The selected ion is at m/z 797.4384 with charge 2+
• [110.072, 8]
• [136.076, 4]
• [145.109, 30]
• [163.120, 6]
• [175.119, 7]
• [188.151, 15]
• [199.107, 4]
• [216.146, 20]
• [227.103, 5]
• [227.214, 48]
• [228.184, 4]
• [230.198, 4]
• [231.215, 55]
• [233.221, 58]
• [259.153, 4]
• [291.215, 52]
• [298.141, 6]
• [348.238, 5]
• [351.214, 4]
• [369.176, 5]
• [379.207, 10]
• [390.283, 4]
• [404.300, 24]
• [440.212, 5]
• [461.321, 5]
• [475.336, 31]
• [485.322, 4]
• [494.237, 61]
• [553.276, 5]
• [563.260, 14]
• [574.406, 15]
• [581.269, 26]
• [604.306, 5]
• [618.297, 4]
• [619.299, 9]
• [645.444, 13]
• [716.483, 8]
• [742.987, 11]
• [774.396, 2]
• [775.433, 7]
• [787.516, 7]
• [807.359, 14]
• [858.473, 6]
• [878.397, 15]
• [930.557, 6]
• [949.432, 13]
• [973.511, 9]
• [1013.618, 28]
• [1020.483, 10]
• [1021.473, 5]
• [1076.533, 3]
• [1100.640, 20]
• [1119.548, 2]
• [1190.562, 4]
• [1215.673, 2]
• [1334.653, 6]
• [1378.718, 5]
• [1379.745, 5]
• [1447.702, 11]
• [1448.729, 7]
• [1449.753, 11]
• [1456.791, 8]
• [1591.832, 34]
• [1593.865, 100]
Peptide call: [iTRAQ4plex]-AYDSPEAAAVALK[iTRAQ4plex]
Confidence: 0.99
Modifications: an iTRAQ 4-plex tag on the N-terminus and an iTRAQ 4-plex tag on K13
Theoretical neutral mass: 1592.8654 Da
Intensity explained: 61%
Bonds covered: 11 of 12
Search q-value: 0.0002
Protein's organism: Neisseria gonorrhoeae
Order taken from the database: P5-E6
Labelled peaks: 136.076 -> imm(Y) | 145.109 -> whole tag | 188.151 -> a1 | 199.107 -> internal PE-28 | 216.146 -> b1 | 227.103 -> internal PE | 291.215 -> y1 | 298.141 -> internal PEA | 351.214 -> a2 | 369.176 -> internal PEAA | 379.207 -> b2 | 404.300 -> y2 | 440.212 -> internal PEAAA | 475.336 -> y3 | 494.237 -> b3 | 553.276 -> a4 | 563.260 -> b4-18 | 574.406 -> y4 | 581.269 -> b4 | 645.444 -> y5 | 716.483 -> y6 | 787.516 -> y7 | 807.359 -> b6 | 878.397 -> b7 | 949.432 -> b8 | 1013.618 -> y9 | 1020.483 -> b9 | 1100.640 -> y10 | 1119.548 -> b10 | 1190.562 -> b11 | 1215.673 -> y11 | 1378.718 -> y12 | 1593.865 -> precursor

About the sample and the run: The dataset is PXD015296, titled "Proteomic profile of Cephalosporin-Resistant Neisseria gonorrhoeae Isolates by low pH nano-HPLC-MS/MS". In terms of species, the sample is from Neisseria gonorrhoeae. Sample details: material: cells; medium: GC agar; time: 20 h growth; extract: whole-cell lysate, tryptic peptides; itraq channels: reference strain ATCC 49226 (114) and three cephalosporin-resistant clinical isolates (115, 116, 117). Digestion enzyme: trypsin. Instrument = Q Exactive.